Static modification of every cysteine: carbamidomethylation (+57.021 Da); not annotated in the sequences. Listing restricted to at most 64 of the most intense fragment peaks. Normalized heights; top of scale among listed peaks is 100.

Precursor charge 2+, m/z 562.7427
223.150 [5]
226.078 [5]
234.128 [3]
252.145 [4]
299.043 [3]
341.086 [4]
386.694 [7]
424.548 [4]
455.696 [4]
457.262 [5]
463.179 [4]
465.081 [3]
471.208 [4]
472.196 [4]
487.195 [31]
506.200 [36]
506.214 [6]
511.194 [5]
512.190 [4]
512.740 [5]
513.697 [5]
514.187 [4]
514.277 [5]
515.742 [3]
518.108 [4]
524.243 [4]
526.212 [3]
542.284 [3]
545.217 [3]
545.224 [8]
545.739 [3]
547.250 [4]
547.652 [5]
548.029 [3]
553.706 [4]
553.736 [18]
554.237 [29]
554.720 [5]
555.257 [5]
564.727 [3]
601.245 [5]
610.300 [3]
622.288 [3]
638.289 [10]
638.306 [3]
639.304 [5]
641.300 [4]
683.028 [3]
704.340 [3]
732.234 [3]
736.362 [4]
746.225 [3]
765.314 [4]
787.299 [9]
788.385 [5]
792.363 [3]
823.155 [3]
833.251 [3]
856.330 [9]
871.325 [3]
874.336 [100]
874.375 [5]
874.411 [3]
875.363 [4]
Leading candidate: LHSGENPY[Phospho]K (0.75); else IHSGENPY[Phospho]K (0.25)
I/L variants: identical fragment masses.
Measured neutral mass: 1123.471 Da
Assigned peaks (top candidate):
y3	487.195
y8(2+)	506.200
b5	524.243
precursor-H2O(2+)	553.736
y4	601.245
b6	638.289
y6	787.299
y7-H2O	856.330
y7	874.336

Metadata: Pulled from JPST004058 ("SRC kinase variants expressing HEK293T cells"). Derived from Homo sapiens. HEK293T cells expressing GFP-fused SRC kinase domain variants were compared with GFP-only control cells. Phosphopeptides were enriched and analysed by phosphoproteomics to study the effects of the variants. Lysate digested with EasyPep Mini kit; phosphopeptides enriched with High-Select TiO2 kit; LC-MS/MS. Digest: trypsin.